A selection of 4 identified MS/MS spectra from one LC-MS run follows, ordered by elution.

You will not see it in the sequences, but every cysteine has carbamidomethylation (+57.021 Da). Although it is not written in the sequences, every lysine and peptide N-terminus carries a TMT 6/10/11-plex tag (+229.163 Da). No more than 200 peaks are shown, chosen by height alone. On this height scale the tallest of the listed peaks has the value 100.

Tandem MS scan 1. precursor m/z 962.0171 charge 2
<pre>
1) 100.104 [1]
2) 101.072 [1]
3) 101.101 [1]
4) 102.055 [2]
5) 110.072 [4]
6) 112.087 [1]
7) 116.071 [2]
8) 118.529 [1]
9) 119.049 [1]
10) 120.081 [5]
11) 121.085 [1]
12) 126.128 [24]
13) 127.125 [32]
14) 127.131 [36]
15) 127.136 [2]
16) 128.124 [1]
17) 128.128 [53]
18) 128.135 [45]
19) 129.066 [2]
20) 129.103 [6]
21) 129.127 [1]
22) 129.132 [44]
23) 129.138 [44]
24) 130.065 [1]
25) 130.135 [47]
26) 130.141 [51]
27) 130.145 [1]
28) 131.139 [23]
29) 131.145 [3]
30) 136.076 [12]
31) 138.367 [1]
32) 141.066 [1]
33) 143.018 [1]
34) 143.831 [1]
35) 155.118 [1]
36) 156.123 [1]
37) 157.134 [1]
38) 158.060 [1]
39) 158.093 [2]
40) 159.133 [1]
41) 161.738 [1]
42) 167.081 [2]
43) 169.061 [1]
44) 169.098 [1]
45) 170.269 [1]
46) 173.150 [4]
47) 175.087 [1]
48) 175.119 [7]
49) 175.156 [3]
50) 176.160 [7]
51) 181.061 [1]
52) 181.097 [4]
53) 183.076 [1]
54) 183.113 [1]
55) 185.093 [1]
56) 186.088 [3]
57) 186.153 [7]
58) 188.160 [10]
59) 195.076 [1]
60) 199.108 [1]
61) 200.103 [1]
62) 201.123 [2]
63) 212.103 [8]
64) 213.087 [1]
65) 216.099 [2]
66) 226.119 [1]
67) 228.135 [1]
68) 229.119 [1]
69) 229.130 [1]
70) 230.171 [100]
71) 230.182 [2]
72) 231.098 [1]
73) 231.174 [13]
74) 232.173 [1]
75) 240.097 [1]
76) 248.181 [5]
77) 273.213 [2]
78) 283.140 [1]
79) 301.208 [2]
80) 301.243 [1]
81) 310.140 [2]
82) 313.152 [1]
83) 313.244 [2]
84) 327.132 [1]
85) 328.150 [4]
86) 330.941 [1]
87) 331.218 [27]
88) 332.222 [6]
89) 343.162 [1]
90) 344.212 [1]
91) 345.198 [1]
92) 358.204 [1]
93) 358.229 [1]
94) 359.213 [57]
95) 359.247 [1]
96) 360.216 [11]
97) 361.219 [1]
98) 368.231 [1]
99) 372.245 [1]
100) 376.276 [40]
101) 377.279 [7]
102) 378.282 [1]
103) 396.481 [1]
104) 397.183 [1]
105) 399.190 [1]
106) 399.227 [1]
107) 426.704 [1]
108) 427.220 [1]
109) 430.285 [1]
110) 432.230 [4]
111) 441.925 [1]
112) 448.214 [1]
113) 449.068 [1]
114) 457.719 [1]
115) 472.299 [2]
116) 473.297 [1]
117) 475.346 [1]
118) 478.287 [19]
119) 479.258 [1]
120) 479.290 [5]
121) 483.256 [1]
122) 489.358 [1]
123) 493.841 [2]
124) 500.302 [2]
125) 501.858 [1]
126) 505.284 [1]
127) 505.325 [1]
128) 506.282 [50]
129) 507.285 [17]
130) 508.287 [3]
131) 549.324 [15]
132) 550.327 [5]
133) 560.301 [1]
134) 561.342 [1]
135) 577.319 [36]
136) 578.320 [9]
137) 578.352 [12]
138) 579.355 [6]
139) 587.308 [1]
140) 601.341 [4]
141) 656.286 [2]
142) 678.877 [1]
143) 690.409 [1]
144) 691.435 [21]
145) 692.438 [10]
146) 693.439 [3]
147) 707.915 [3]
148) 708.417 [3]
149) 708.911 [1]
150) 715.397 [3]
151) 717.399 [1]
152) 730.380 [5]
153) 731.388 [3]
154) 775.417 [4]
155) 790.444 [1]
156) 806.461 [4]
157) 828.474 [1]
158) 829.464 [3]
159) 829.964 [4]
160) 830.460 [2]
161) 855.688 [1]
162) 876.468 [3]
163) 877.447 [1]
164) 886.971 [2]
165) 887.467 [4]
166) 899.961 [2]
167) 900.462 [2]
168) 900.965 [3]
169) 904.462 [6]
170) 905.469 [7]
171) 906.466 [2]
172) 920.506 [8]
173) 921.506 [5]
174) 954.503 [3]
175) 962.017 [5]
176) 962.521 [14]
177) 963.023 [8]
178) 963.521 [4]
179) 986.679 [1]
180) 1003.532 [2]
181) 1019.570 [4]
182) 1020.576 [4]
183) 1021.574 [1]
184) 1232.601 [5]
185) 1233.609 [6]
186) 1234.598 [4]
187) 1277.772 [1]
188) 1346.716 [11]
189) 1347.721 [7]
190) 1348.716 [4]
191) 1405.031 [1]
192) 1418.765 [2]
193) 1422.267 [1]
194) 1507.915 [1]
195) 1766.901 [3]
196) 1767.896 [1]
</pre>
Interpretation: EFAPTEVNDIW(+15.99)K 90%
Modifications: oxidation on W11
Bonds covered: 10 of 11
From protein: Kelch-like protein 41 (Klhl41, A2AUC9)
Protein positions: 559-570
Order taken from the database: P4-T5
Fragment ions: 102.055 Imm-E | 120.081 Imm-F | 121.085 Imm-F M+1 | 126.128 reporter ion | 127.125 reporter ion | 127.131 reporter ion | 127.136 reporter ion | 128.124 reporter ion | 128.128 reporter ion | 128.135 reporter ion | 129.127 reporter ion | 129.132 reporter ion | 129.138 reporter ion | 130.135 reporter ion | 130.141 reporter ion | 130.145 reporter ion | 131.139 reporter ion | 131.145 reporter ion | 169.098 int(AP) | 181.097 int(PT-H2O) | 199.108 int(PT) | 201.123 int(EV-CO) | 213.087 int(TE-H2O) | 229.119 int(EV) | 230.171 intact tag | 231.098 int(TE) | 231.174 intact tag M+1 | 310.140 int(PTE-H2O) | 328.150 int(PTE) | 331.218 a1 | 332.222 a1 M+1 | 343.162 int(EVN) | 359.213 b1 | 359.247 y1-NH3 | 360.216 b1 M+1 | 361.219 b1 M+2 | 376.276 y1 | 377.279 y1 M+1 | 378.282 y1 M+2 | 399.190 int(APTE) | 427.220 int(PTEV) | 478.287 a2 | 479.290 a2 M+1 | 506.282 b2 | 507.285 b2 M+1 | 508.287 b2 M+2 | 549.324 a3 | 550.327 a3 M+1 | 577.319 b3 | 578.320 b3 M+1 | 578.352 y2 | 579.355 y2 M+1 | 656.286 int(PTEVND) | 691.435 y3 | 692.438 y3 M+1 | 693.439 y3 M+2 | 775.417 b5 | 806.461 y4 | 876.468 a6 | 904.462 b6 | 905.469 b6 M+1 | 906.466 b6 M+2 | 920.506 y5 | 921.506 y5 M+1 | 962.017 precursor(2+) | 1003.532 b7 | 1019.570 y6 | 1020.576 y6 M+1 | 1021.574 y6 M+2 | 1232.601 b9 | 1233.609 b9 M+1 | 1346.716 y9 | 1347.721 y9 M+1 | 1348.716 y9 M+2

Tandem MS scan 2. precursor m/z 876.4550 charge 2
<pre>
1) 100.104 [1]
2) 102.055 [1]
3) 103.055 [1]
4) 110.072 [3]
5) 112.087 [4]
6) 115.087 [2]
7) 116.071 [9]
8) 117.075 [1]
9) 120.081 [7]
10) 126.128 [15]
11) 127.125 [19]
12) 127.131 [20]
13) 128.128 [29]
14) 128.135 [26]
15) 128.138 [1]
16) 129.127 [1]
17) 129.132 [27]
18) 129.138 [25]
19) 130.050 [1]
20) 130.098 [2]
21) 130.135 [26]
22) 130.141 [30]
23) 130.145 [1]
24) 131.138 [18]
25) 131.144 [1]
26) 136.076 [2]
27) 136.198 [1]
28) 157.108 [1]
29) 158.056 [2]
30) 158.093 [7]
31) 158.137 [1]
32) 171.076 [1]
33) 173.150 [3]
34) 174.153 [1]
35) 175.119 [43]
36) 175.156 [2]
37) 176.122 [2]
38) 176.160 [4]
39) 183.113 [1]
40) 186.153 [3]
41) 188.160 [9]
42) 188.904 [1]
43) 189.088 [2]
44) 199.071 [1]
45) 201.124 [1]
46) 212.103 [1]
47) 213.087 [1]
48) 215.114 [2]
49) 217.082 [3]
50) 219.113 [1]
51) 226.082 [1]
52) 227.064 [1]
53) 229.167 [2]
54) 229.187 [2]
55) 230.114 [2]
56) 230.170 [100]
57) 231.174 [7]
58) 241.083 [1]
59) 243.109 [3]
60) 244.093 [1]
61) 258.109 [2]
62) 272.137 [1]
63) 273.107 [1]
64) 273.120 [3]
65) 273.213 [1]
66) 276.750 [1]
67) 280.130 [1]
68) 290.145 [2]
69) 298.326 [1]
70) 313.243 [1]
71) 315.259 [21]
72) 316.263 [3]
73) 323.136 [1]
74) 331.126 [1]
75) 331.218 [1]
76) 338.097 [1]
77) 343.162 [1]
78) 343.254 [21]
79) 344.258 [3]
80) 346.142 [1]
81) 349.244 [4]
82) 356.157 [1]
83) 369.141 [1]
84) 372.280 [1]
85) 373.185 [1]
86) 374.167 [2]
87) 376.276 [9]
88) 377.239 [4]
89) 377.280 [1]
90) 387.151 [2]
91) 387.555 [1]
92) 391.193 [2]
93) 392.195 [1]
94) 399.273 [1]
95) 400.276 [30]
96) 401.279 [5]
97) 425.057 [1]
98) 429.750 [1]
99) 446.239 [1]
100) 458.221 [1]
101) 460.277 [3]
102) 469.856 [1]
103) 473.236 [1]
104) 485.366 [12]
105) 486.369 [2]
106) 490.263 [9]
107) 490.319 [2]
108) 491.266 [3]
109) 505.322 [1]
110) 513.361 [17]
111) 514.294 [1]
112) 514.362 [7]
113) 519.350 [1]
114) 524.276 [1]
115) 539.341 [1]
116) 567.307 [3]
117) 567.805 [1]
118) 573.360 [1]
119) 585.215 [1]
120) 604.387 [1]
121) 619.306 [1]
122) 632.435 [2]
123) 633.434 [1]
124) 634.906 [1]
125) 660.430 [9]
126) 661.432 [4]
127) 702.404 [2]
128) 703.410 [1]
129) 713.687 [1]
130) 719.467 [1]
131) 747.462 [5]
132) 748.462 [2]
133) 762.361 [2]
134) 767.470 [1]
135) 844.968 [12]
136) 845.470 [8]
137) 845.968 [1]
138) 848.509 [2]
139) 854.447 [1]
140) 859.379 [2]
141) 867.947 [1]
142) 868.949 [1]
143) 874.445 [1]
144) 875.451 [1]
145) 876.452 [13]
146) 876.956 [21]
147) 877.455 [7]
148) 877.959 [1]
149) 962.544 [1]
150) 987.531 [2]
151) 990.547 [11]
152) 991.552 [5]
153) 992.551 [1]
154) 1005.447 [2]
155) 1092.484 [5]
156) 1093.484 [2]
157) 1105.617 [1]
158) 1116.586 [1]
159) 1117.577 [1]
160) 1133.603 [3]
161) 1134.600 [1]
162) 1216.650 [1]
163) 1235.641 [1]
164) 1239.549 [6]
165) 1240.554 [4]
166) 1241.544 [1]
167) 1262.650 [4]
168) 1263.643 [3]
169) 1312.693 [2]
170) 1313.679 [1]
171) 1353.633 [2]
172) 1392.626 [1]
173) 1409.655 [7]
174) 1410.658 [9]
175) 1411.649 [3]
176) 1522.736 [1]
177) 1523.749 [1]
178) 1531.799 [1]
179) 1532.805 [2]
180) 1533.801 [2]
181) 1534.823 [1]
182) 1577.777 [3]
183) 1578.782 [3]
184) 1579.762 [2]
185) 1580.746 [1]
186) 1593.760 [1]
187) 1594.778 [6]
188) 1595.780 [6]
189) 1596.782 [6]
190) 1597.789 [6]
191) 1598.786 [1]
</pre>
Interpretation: IGIFSENE(+14.02)EVTDR 90%
Modifications: methylation on E8
Bonds covered: 11 of 12
From protein: Sarcoplasmic/endoplasmic reticulum calcium ATPase 1 (Atp2a1, Q8R429)
Protein positions: 639-651
Order taken from the database: E6-N7
Fragment ions: 102.055 Imm-E | 112.087 Imm-R-NH3 | 120.081 Imm-F | 126.128 reporter ion | 127.125 reporter ion | 127.131 reporter ion | 128.128 reporter ion | 128.135 reporter ion | 128.138 reporter ion | 129.127 reporter ion | 129.132 reporter ion | 129.138 reporter ion | 130.135 reporter ion | 130.141 reporter ion | 130.145 reporter ion | 131.138 reporter ion | 131.144 reporter ion | 157.108 y1-H2O | 158.093 y1-NH3 | 175.119 y1 | 176.122 y1 M+1 | 183.113 int(VT-H2O) | 189.088 int(SE-CO) | 199.071 int(SE-H2O) | 201.124 int(VT) | 217.082 int(SE) | 226.082 int(EN-H2O) | 230.114 int(NE(+14.02)-CO) | 230.170 intact tag | 231.174 intact tag M+1 | 244.093 int(EN) | 258.109 int(NE(+14.02)) | 272.137 y2-H2O | 273.107 int(E(+14.02)E) | 273.120 y2-NH3 | 290.145 y2 | 315.259 a1 | 316.263 a1 M+1 | 331.126 int(SEN) | 343.254 b1 | 344.258 b1 M+1 | 369.141 int(ENE(+14.02)-H2O) | 372.280 a2 | 373.185 y3-H2O | 374.167 y3-NH3 | 387.151 int(ENE(+14.02)) | 391.193 y3 | 392.195 y3 M+1 | 400.276 b2 | 401.279 b2 M+1 | 473.236 y4-NH3 | 485.366 a3 | 486.369 a3 M+1 | 490.263 y4 | 491.266 y4 M+1 | 513.361 b3 | 514.362 b3 M+1 | 619.306 y5 | 632.435 a4 | 633.434 a4 M+1 | 660.430 b4 | 661.432 b4 M+1 | 719.467 a5 | 747.462 b5 | 748.462 b5 M+1 | 762.361 y6 | 859.379 y7-NH3 | 867.947 precursor-NH3(2+) | 876.452 precursor(2+) | 876.956 precursor(2+) M+1 | 877.455 precursor(2+) M+2 | 877.959 precursor(2+) M+3 | 990.547 b7 | 991.552 b7 M+1 | 992.551 b7 M+2 | 1005.447 y8 | 1092.484 y9 | 1093.484 y9 M+1 | 1105.617 a8 | 1116.586 b8-NH3 | 1133.603 b8 | 1134.600 b8 M+1 | 1239.549 y10 | 1240.554 y10 M+1 | 1262.650 b9 | 1263.643 b9 M+1 | 1392.626 y12-NH3 | 1409.655 y12 | 1410.658 y12 M+1 | 1411.649 y12 M+2 | 1577.777 b12 | 1578.782 b12 M+1

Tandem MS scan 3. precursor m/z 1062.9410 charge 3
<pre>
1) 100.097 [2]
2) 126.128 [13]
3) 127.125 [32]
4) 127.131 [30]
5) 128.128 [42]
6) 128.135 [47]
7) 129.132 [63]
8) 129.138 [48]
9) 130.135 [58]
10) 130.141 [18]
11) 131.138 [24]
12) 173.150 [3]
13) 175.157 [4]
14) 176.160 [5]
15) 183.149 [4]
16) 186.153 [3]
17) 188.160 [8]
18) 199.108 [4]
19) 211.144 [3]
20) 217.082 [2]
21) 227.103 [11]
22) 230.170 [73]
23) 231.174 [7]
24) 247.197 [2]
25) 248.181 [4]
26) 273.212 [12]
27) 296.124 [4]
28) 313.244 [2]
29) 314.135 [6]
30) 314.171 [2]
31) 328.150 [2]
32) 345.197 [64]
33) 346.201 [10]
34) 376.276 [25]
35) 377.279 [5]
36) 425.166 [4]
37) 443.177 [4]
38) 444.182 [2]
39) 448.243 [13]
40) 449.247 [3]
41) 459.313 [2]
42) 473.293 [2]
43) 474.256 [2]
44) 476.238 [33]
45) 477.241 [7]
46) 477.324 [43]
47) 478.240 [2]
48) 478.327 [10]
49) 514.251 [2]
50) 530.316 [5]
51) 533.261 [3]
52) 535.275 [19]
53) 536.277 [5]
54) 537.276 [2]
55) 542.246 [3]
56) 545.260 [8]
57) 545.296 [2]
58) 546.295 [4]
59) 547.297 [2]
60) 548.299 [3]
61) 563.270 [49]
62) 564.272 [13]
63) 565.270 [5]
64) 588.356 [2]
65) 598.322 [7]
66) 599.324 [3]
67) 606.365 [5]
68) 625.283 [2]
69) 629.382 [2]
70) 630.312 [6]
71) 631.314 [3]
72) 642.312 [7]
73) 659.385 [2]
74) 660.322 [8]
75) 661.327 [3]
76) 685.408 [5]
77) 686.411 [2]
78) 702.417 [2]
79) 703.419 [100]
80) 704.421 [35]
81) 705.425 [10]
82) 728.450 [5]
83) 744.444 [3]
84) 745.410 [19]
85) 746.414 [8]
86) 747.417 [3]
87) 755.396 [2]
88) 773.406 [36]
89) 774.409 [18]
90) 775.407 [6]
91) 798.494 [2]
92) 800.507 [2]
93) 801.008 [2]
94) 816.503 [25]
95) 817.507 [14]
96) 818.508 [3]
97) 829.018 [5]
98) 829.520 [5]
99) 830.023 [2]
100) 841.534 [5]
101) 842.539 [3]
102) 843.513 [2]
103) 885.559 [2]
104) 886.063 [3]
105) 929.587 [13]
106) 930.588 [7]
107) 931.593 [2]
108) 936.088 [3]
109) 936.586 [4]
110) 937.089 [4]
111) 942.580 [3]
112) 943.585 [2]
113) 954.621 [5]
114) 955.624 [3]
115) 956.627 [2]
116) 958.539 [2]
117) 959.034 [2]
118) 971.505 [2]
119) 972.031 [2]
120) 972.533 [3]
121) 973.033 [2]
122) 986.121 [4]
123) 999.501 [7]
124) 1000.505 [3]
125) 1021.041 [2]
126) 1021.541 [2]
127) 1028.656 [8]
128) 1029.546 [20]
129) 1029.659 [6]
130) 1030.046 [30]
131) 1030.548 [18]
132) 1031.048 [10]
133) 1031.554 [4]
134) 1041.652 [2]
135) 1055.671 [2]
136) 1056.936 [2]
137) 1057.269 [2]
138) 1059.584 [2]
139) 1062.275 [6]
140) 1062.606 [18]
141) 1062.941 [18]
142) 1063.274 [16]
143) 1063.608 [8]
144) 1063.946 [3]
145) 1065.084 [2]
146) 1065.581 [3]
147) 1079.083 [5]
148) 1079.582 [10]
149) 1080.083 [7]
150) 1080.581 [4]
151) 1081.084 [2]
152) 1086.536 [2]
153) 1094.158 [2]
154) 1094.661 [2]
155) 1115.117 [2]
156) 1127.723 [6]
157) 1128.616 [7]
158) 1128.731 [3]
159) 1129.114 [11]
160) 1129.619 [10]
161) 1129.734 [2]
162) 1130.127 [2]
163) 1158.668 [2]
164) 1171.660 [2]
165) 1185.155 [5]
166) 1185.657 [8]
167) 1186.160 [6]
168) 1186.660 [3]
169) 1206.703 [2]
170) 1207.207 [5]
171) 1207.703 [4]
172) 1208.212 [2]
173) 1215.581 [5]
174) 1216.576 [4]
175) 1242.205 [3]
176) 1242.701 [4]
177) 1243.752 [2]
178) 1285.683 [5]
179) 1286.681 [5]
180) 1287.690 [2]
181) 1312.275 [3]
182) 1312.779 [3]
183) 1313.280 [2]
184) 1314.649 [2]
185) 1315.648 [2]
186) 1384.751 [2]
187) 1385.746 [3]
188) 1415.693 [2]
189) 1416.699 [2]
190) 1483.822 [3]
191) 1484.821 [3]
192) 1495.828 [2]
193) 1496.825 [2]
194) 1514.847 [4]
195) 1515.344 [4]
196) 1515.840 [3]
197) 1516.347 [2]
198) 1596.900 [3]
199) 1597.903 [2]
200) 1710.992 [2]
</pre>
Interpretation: DMSPLPESEVTLGKDVVILPETK via the M+2 peak 99%
Modifications: only the fixed ones
Bonds covered: 21 of 22
From protein: Microtubule-associated protein 4 (Map4, P27546)
Protein positions: 473-495
Order taken from the database: P6-E7
Fragment ions: 126.128 reporter ion | 127.125 reporter ion | 127.131 reporter ion | 128.128 reporter ion | 128.135 reporter ion | 129.132 reporter ion | 129.138 reporter ion | 130.135 reporter ion | 130.141 reporter ion | 131.138 reporter ion | 183.149 int(PL-CO) | 199.108 int(PE-CO) | 211.144 int(PL) | 217.082 int(ES) | 227.103 int(PE) | 230.170 intact tag | 231.174 intact tag M+1 | 296.124 int(PES-H2O) | 314.135 int(PES) | 314.171 int(DVV) | 328.150 int(PET) | 345.197 b1 | 346.201 b1 M+1 | 376.276 y1 | 377.279 y1 M+1 | 443.177 int(PESE) | 444.182 int(PESE) M+1 | 448.243 a2 | 449.247 a2 M+1 | 459.313 y2-H2O | 473.293 int(KD) | 476.238 b2 | 477.241 b2 M+1 | 477.324 y2 | 478.240 b2 M+2 | 478.327 y2 M+1 | 530.316 int(GKD) | 535.275 a3 | 536.277 a3 M+1 | 537.276 a3 M+2 | 542.246 int(PESEV) | 545.260 b3-H2O | 563.270 b3 | 564.272 b3 M+1 | 588.356 y3-H2O | 606.365 y3 | 629.382 int(GKDV) | 642.312 b4-H2O | 660.322 b4 | 661.327 b4 M+1 | 685.408 y4-H2O | 686.411 y4-H2O M+1 | 703.419 y4 | 704.421 y4 M+1 | 705.425 y4 M+2 | 745.410 a5 | 746.414 a5 M+1 | 747.417 a5 M+2 | 755.396 b5-H2O | 773.406 b5 | 774.409 b5 M+1 | 775.407 b5 M+2 | 798.494 y5-H2O | 800.507 y10(2+) | 801.008 y10(2+) M+1 | 816.503 y5 | 817.507 y5 M+1 | 818.508 y5 M+2 | 829.018 y11(2+) | 829.520 y11(2+) M+1 | 830.023 y11(2+) M+2 | 885.559 y12(2+) | 886.063 y12(2+) M+1 | 929.587 y6 | 930.588 y6 M+1 | 931.593 y6 M+2 | 936.088 y13(2+) | 936.586 y13(2+) M+1 | 937.089 y13(2+) M+2 | 971.505 a7 | 972.031 b14(2+) | 972.533 b14(2+) M+1 | 973.033 b14(2+) M+2 | 999.501 b7 | 1000.505 b7 M+1 | 1021.041 b15-NH3(2+) | 1021.541 b15-NH3(2+) M+1 | 1028.656 y7 | 1029.546 b15(2+) | 1029.659 y7 M+1 | 1030.046 b15(2+) M+1 | 1030.548 b15(2+) M+2 | 1031.048 b15(2+) M+3 | 1062.275 precursor(3+) | 1062.606 precursor(3+) M+1 | 1062.941 precursor(3+) M+2 | 1063.274 precursor(3+) M+3 | 1079.083 b16(2+) | 1079.582 b16(2+) M+1 | 1080.083 b16(2+) M+2 | 1080.581 b16(2+) M+3 | 1086.536 b8 | 1127.723 y8 | 1128.616 b17(2+) | 1128.731 y8 M+1 | 1129.114 b17(2+) M+1 | 1129.619 b17(2+) M+2 | 1129.734 y8 M+2 | 1130.127 b17(2+) M+3 | 1185.155 b18(2+) | 1185.657 b18(2+) M+1 | 1186.160 b18(2+) M+2 | 1186.660 b18(2+) M+3 | 1206.703 y18(2+) | 1207.207 y18(2+) M+1 | 1207.703 y18(2+) M+2 | 1208.212 y18(2+) M+3 | 1215.581 b9 | 1216.576 b9 M+1 | 1314.649 b10 | 1315.648 b10 M+1 | 1415.693 b11 | 1416.699 b11 M+1

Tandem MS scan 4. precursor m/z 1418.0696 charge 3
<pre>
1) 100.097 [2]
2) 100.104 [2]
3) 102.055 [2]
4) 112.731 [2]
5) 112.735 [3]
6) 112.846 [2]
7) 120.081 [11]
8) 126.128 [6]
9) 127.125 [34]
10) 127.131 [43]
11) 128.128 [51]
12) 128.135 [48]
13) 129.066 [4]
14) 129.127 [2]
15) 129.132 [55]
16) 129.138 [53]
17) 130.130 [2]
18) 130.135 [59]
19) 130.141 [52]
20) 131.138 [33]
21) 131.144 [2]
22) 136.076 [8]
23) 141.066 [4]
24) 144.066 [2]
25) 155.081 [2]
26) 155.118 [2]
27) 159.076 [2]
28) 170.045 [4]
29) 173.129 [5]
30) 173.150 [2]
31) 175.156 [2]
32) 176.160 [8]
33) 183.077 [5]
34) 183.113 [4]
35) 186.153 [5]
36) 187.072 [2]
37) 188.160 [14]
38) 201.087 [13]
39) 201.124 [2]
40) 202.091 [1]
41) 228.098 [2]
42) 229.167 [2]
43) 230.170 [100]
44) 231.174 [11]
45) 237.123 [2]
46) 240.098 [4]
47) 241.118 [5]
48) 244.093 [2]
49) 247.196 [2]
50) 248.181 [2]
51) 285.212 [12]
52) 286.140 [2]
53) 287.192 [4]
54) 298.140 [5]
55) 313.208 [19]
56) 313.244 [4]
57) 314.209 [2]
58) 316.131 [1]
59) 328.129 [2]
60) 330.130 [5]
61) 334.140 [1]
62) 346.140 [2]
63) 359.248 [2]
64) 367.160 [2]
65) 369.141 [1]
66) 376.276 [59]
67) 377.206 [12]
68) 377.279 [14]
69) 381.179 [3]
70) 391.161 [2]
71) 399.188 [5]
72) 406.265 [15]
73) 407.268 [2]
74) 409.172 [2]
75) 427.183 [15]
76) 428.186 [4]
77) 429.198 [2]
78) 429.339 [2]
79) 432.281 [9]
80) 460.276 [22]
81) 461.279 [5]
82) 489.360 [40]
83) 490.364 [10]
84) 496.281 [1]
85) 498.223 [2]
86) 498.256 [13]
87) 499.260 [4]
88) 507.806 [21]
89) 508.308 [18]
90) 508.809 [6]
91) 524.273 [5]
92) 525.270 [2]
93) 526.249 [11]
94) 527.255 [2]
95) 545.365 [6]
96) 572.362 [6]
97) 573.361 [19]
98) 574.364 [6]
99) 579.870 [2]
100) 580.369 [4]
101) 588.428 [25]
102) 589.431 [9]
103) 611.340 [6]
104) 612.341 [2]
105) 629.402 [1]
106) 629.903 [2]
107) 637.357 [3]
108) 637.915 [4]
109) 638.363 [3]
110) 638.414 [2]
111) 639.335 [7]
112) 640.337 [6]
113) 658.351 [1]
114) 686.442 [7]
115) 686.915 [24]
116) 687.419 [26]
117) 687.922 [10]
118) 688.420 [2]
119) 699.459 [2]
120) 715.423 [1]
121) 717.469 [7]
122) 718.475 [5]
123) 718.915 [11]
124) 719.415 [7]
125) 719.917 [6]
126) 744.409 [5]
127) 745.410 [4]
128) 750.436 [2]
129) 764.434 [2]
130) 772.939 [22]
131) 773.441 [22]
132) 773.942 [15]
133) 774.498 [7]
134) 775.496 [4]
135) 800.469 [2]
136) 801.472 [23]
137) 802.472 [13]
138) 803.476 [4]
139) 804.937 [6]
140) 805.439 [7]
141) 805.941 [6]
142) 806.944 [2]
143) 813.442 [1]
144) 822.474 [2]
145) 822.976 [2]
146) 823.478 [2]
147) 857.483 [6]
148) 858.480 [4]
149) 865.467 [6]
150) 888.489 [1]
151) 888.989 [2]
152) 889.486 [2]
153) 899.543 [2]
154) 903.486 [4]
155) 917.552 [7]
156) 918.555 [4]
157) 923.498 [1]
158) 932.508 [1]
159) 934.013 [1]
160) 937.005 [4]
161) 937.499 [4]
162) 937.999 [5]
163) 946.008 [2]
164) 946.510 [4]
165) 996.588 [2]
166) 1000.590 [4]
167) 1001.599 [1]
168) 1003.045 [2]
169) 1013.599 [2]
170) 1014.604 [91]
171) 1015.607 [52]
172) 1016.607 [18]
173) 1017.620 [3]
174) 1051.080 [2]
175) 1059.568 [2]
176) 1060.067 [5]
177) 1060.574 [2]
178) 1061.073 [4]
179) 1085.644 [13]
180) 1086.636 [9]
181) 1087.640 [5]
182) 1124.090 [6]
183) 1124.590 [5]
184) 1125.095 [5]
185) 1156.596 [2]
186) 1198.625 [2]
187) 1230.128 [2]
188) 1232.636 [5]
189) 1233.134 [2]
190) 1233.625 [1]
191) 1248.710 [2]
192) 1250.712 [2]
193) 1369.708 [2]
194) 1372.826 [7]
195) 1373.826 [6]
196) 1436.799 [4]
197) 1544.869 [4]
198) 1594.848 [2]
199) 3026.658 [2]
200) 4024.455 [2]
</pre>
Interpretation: M(+15.99)FIIDKVDGDVCSLNEFSITGSTYAPE(+14.02)GEVLK 90%
Modifications: oxidation on M1 and methylation on E27
Bonds covered: 17 of 31
From protein: Sarcoplasmic/endoplasmic reticulum calcium ATPase 1 (Atp2a1, Q8R429)
Protein positions: 366-397
Order taken from the database: K6-D8, G9-D10, V11-I19, T20-T23
Fragment ions: 102.055 Imm-E | 120.081 Imm-F | 126.128 reporter ion | 127.125 reporter ion | 127.131 reporter ion | 128.128 reporter ion | 128.135 reporter ion | 129.127 reporter ion | 129.132 reporter ion | 129.138 reporter ion | 130.130 reporter ion | 130.135 reporter ion | 130.141 reporter ion | 131.138 reporter ion | 131.144 reporter ion | 136.076 Imm-Y | 230.170 intact tag | 231.174 intact tag M+1 | 286.140 int(GEV) | 298.140 int(PE(+14.02)G) | 330.130 int(E(+14.02)GE) | 359.248 y1-NH3 | 376.276 y1 | 377.206 b1 | 377.279 y1 M+1 | 391.161 int(NEF) | 409.172 int(GSTY) | 427.183 int(PE(+14.02)GE) | 428.186 int(PE(+14.02)GE) M+1 | 429.198 int(E(+14.02)GEV) | 460.276 b2-CH4SO | 461.279 b2-CH4SO M+1 | 489.360 y2 | 490.364 y2 M+1 | 496.281 a2 | 507.806 y7(2+) | 508.308 y7(2+) M+1 | 508.809 y7(2+) M+2 | 524.273 b2 | 526.249 int(PE(+14.02)GEV) | 527.255 int(PE(+14.02)GEV) M+1 | 572.362 int(DKV) | 573.361 b3-CH4SO | 574.364 b3-CH4SO M+1 | 588.428 y3 | 589.431 y3 M+1 | 637.357 b3 | 639.335 int(PE(+14.02)GEVL) | 640.337 int(PE(+14.02)GEVL) M+1 | 686.442 b4-CH4SO | 699.459 y4-H2O | 717.469 y4 | 718.475 y4 M+1 | 718.915 b8(2+) | 719.415 b8(2+) M+1 | 719.917 b8(2+) M+2 | 750.436 b4 | 774.498 y5 | 775.496 y5 M+1 | 801.472 b5-CH4SO | 802.472 b5-CH4SO M+1 | 803.476 b5-CH4SO M+2 | 804.937 b10(2+) | 805.439 b10(2+) M+1 | 805.941 b10(2+) M+2 | 865.467 b5 | 888.989 y15-H2O(2+) | 889.486 y15-H2O(2+) M+1 | 899.543 y6-H2O | 917.552 y6 | 918.555 y6 M+1 | 996.588 y7-H2O | 1014.604 y7 | 1015.607 y7 M+1 | 1016.607 y7 M+2 | 1085.644 y8 | 1248.710 y9 | 1372.826 b8-CH4SO | 1373.826 b8-CH4SO M+1 | 1544.869 b10-CH4SO | 1594.848 y13

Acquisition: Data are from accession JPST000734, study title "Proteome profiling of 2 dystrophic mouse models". Species: Mus musculus. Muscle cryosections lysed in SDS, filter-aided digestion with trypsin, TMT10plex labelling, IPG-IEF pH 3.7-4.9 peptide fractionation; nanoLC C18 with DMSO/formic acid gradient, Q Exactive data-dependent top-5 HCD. Experimental condition: strain: C57BL/6 background; material: tibialis anterior muscle; health: mixed: healthy and Duchenne muscular dystrophy models; time: 16 weeks of age; multiplexed genotypes: wild type, mdx, mdx52 (3 mice each); fraction: IEF fraction 26. Protein cleavage by trypsin. Instrument = Q Exactive; fragmentation = HCD.